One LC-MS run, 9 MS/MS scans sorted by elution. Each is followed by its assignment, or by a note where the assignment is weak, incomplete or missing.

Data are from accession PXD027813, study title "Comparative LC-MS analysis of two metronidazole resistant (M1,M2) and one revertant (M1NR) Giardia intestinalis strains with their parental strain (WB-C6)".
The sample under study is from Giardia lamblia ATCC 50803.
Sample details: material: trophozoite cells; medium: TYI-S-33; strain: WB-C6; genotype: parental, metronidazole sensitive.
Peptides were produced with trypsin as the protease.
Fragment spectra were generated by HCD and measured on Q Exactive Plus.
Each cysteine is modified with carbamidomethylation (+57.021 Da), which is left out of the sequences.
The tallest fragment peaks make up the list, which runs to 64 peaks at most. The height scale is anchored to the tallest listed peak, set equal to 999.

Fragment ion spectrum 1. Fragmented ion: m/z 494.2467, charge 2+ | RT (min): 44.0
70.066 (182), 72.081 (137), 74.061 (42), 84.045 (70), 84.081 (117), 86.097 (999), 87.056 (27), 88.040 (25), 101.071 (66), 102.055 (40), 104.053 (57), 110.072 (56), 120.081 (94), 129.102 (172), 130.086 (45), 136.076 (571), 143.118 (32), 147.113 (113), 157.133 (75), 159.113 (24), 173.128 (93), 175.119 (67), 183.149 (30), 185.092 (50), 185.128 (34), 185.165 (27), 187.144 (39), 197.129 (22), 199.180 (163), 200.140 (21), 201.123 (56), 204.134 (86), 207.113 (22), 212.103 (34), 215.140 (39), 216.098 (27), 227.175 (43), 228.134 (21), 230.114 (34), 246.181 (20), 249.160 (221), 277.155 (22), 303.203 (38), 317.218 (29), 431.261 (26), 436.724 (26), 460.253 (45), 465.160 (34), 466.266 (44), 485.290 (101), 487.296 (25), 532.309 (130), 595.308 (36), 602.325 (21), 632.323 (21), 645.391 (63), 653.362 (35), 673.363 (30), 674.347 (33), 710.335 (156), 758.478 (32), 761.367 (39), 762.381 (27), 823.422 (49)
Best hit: YLDEYGVK via the M+1 peak
ID confidence: 98%
Alternatives: -
Modified residues: none | Protein match: Metallo-beta-lactamase superfamily protein (GL50803_0014392, A8BBV2) | Protein's organism: Giardia intestinalis
Marked peaks:
y1	147.113
y2	246.181
y3	303.203
y4	466.266
y5	595.308
y6	710.335
y7	823.422
b2	277.155
y1-H2O	129.102
y1-NH3	130.086
a2	249.160
internal DEYG	465.160
immonium V	72.081
immonium E-H2O	84.045
immonium K-NH3	84.081
immonium L/I	86.097
immonium D	88.040
immonium E	102.055
immonium Y	136.076

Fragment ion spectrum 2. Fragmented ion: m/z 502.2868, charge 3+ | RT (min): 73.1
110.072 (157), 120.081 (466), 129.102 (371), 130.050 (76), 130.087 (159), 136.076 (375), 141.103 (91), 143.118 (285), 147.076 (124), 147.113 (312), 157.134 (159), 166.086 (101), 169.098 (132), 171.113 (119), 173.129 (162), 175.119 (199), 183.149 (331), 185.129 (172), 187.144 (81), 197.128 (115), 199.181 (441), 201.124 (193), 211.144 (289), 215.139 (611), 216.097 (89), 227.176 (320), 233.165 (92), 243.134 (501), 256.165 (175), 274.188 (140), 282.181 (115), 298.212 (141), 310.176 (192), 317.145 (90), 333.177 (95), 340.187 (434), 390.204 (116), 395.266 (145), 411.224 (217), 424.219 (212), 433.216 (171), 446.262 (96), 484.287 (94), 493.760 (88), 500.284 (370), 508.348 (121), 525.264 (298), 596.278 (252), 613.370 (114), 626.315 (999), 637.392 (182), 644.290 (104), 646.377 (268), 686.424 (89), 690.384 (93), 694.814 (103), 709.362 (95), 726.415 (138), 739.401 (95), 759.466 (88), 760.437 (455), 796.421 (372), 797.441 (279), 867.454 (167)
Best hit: ILAPLEAGITTNYK via the M+1 peak
ID confidence: 99%
Alternatives: -
Modified residues: none | Protein match: Ankyrin repeat protein 1 (GL50803_0015410, A0A644F070) | Protein's organism: Giardia intestinalis
Marked peaks:
y1	147.113
y2	310.176
y3	424.219
y4	525.264
y5	626.315
y6	739.401
y7	796.421
y8	867.454
b2	227.176
b3	298.212
b4	395.266
b5	508.348
b6	637.392
y1-H2O	129.102
y1-NH3	130.087
y2-NH3^2+	147.076
y7-NH3^2+	390.204
a2	199.181
internal LAP	282.181
internal TTN	317.145
internal PLE	340.187
internal APLE	411.224
immonium Y	136.076

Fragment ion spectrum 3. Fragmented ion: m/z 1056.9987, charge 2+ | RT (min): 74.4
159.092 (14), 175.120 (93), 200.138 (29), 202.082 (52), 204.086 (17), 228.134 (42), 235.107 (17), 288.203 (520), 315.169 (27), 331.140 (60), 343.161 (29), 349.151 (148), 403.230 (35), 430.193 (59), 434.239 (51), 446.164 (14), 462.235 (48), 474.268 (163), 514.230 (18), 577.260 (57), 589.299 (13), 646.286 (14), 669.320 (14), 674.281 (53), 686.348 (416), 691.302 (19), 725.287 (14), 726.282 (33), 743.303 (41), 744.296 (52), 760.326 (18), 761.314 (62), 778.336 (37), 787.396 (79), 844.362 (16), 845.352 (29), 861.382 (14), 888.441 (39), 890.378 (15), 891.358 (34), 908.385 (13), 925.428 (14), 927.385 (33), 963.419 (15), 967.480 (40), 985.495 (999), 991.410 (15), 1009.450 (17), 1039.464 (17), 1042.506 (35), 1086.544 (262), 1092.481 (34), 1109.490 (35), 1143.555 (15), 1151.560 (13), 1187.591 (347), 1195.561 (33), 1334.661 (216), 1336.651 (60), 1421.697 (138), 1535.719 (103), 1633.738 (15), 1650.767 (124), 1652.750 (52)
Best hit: FSNLDNSFTTPTTPDADIR via the M+1 peak
ID confidence: 99%
Alternatives: -
Modified residues: none | Protein match: Ankyrin repeat protein 1 (GL50803_00137684, A8BEL1) | Protein's organism: Giardia intestinalis
Marked peaks:
y1	175.120
y2	288.203
y3	403.230
y4	474.268
y5	589.299
y6	686.348
y7	787.396
y8	888.441
y9	985.495
y10	1086.544
y11	1187.591
y12	1334.661
y13	1421.697
y15	1650.767
b2	235.107
b3	349.151
b4	462.235
b5	577.260
b6	691.302
b7	778.336
y6-NH3	669.320
y9-H2O	967.480
y15-NH3	1633.738
b3-H2O	331.140
b6-NH3	674.281
b7-H2O	760.326
b7-NH3	761.314
b8-NH3	908.385
b10-H2O	1109.490
a4	434.239
internal NL-CO	200.138
internal SN	202.082
internal NL	228.134
internal SNL	315.169
internal NLD	343.161
internal SNLD	430.193

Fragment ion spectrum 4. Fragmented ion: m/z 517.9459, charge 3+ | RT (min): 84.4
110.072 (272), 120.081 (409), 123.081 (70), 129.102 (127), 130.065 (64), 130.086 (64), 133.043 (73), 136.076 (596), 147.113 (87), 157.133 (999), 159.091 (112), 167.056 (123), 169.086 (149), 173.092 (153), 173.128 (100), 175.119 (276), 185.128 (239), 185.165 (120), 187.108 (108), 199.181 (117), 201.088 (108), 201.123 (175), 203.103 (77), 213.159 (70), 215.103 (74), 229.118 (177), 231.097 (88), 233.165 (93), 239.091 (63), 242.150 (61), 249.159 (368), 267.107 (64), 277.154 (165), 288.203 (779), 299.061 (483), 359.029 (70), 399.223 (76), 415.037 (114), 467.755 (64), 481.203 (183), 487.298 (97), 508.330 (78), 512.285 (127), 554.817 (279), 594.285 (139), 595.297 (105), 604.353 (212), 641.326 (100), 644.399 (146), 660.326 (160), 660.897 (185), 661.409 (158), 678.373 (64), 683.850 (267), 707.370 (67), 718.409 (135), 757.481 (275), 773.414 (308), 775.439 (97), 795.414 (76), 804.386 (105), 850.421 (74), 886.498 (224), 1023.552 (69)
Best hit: ALDVEHLLQEDIR via the M+1 peak
ID confidence: 99%
Alternatives: -
Modified residues: none | Protein match: Uncharacterized protein (GL50803_008460, A8B1T9) | Protein's organism: Giardia intestinalis
Marked peaks:
y1	175.119
y2	288.203
y5	660.326
y6	773.414
y7	886.498
y8	1023.552
y8^2+	512.285
y11^2+	683.850
b2	185.128
b4	399.223
a2	157.133
internal DVEH	481.203
immonium H	110.072

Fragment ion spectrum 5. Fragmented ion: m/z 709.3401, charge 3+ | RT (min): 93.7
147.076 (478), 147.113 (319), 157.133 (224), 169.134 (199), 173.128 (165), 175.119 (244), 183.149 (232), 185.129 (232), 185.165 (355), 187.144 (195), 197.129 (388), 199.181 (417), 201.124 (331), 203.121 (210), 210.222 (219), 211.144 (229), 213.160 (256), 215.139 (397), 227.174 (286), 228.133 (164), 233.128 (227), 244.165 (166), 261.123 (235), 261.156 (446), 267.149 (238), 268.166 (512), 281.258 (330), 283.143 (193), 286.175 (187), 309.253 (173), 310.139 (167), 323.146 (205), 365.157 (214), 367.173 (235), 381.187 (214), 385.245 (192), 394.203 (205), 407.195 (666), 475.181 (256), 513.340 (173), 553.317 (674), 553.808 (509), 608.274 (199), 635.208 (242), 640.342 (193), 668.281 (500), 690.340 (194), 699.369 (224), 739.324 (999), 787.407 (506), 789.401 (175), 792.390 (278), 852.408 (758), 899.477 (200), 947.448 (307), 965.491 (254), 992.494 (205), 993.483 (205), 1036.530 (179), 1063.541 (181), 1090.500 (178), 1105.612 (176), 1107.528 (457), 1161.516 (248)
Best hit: LTAVPS[Phospho]PTGDAALLADYENK
ID confidence: 75%
Alternatives: LTAVPSPT[Phospho]GDAALLADYENK (confidence 15%)
These differ only in where the modification sits.
Marked peaks (best match):
y1	147.113
y2	261.156
y6	739.324
y7	852.408
y8	965.491
y9	1036.530
b2	215.139
b3	286.175
b4	385.245
b12	1161.516
b2-H2O	197.129
b3-H2O	268.166
b11-H3PO4	992.494
b12-H3PO4	1063.541
a2	187.144
internal PS[Phospho]PTGD	635.208

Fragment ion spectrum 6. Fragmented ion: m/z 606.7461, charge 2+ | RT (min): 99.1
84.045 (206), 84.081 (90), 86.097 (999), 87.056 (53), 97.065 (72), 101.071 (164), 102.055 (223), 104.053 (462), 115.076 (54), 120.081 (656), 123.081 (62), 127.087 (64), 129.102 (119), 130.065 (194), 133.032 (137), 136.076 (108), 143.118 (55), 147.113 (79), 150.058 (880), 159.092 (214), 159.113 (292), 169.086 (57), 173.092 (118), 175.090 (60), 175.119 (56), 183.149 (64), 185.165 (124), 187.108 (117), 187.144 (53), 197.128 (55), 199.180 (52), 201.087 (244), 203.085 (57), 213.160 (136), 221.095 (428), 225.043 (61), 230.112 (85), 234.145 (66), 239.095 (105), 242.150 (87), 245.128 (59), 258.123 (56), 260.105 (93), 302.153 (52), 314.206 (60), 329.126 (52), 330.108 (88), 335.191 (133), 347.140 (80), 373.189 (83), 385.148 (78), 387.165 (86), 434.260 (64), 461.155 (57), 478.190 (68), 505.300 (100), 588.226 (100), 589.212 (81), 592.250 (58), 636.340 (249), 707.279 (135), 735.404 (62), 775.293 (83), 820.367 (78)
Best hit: QSMMQWAEAM
ID confidence: 60%
Alternatives: something unlisted (confidence 40%)
Marked peaks:
y1	150.058
y2	221.095
b3	347.140
y2-H2O	203.085
b3-H2O	329.126
b3-NH3	330.108
b4-NH3	461.155
b5-H2O	588.226
b5-NH3	589.212
b6-NH3	775.293
a1	101.071
internal WAE	387.165
immonium E-H2O	84.045
immonium E	102.055
immonium M	104.053
immonium W	159.092

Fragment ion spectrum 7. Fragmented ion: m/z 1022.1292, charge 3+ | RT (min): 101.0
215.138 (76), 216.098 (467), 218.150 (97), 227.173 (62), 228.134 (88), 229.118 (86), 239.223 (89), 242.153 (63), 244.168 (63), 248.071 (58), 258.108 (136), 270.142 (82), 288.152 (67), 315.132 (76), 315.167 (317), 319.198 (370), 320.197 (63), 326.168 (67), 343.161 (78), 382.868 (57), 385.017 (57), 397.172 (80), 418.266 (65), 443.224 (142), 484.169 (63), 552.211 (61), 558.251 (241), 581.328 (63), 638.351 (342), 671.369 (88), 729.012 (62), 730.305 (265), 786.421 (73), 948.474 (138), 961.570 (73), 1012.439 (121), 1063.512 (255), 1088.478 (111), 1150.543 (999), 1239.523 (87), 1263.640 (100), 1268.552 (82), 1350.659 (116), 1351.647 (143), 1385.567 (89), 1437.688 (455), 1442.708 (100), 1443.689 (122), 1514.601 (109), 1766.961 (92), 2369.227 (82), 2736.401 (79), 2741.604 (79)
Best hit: TNVQDGDGPQDEEQISSLSDYFGYVTAK via the M+1 peak
ID confidence: 99%
Alternatives: -
Modified residues: none
Marked peaks:
y2	218.150
y3	319.198
y4	418.266
y5	581.328
y6	638.351
y8	948.474
y9	1063.512
y10	1150.543
y12	1350.659
y13	1437.688
b2	216.098
b3	315.167
b4	443.224
b5	558.251
b7	730.305
b10	1012.439
internal VQ	228.134
internal EQ	258.108
internal VQD	343.161

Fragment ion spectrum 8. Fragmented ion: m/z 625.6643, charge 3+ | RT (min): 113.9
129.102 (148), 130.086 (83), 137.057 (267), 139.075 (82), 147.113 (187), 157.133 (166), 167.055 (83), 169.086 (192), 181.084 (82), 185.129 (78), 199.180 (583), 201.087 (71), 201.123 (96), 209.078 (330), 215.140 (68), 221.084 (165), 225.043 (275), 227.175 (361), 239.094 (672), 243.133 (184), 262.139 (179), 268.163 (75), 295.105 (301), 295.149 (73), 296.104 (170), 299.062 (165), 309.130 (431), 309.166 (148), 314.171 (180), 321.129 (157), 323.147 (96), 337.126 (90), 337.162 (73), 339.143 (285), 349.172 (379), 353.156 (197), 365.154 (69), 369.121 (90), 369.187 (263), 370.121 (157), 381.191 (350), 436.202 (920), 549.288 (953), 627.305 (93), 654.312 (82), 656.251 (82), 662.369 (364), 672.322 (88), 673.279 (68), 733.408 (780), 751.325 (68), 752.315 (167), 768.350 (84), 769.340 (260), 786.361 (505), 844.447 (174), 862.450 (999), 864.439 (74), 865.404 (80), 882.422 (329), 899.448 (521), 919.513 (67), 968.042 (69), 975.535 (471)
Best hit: LLSDNENLLEALLSSDK via the M+1 peak
ID confidence: 99%
Alternatives: -
Modified residues: none | Protein match: Ankyrin repeat protein 1 (GL50803_007268, A8B3N5) | Protein's organism: Giardia intestinalis
Marked peaks:
y1	147.113
y2	262.139
y3	349.172
y4	436.202
y5	549.288
y6	662.369
y7	733.408
y8	862.450
y9	975.535
b2	227.175
b6	672.322
b7	786.361
b8	899.448
y1-H2O	129.102
y1-NH3	130.086
y8-H2O	844.447
b6-H2O	654.312
b7-H2O	768.350
b7-NH3	769.340
b8-NH3	882.422
a2	199.180
internal AL-CO	157.133
internal AL	185.129
internal EA	201.087
internal LS	201.123
internal LE-CO	215.140
internal LE	243.133
internal LEA	314.171

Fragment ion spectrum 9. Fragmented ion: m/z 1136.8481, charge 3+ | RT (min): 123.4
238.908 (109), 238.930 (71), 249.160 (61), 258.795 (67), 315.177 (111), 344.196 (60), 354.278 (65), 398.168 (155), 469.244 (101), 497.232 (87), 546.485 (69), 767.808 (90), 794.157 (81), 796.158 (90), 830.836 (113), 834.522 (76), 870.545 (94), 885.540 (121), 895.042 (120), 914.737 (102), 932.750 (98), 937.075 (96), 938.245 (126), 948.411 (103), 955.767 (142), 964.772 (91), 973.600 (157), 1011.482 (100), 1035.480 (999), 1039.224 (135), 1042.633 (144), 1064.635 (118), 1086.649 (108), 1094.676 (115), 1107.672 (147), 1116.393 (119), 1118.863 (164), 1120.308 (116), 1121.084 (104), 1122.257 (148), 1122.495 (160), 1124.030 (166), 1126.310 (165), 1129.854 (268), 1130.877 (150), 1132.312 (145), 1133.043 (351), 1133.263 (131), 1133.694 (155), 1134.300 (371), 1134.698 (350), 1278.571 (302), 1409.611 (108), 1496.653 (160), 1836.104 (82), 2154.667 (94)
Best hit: DANPVFSSTDPDLLYYLSMNEPTSESDMLR via the M+1 peak
ID confidence: 60%
Alternatives: something unlisted (confidence 40%)
Marked peaks:
y9	1035.480
y11	1278.571
y12	1409.611
y13	1496.653
b4	398.168
b5	497.232
a5	469.244
internal PVF	344.196